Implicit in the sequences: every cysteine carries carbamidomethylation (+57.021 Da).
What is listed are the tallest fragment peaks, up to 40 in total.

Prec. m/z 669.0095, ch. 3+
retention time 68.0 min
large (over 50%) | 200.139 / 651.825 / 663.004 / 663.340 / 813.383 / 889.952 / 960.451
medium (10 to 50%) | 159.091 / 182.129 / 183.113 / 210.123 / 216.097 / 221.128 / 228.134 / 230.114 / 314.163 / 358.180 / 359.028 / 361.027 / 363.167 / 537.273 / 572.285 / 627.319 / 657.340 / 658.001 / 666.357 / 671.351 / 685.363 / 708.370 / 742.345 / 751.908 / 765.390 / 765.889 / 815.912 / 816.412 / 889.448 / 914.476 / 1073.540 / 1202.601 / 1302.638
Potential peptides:
- QVFTNITQIFADHEVSR: 99%
Formula: C89H137N25O28 | Calculated monoisotopic mass: 2004.0065 Da | Error: +0.1 ppm | Bond coverage: 10 of 16 | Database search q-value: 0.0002 | Protein match: Slr0907 protein (slr0907, Q55374) | Taxon: Synechocystis sp. | Precursor neutral mass: 2004.007 Da | Order taken from the database: Q1-V2, T7-Q8, H13-R17
Peak labels:
- 627.32: y_5
- 314.16: y_5^2+
- 742.35: y_6
- 813.38: y_7
- 960.45: y_8
- 1073.54: y_9
- 537.27: y_9^2+
- 1302.64: y_11
- 651.83: y_11^2+
- 708.37: y_12^2+
- 765.39: y_13^2+
- 815.91: y_14^2+
- 889.45: y_15^2+
- 228.13: b_2
- 363.17: y_6-NH3^2+
- 210.12: b_2-H2O
- 358.18: b_3-NH3
- 572.29: b_5-H2O
- 685.36: b_6-H2O
- 914.48: b_8-H2O
- 200.14: a_2
- 663.00: precursor-H2O^3+
- 663.34: precursor-NH3^3+
- 216.10: int TN
- 230.11: int TQ
- 765.89: y_13^2+ isotope
- 816.41: y_14^2+ isotope
- 889.95: y_15^2+ isotope

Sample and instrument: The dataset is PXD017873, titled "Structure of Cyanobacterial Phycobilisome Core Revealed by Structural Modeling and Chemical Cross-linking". Sample organism: Synechocystis sp. PCC 6803 substr. GT-S. Sample conditions: treatment: BS3 chemical cross-linking. Protease: trypsin. Data acquired on Q Exactive HF.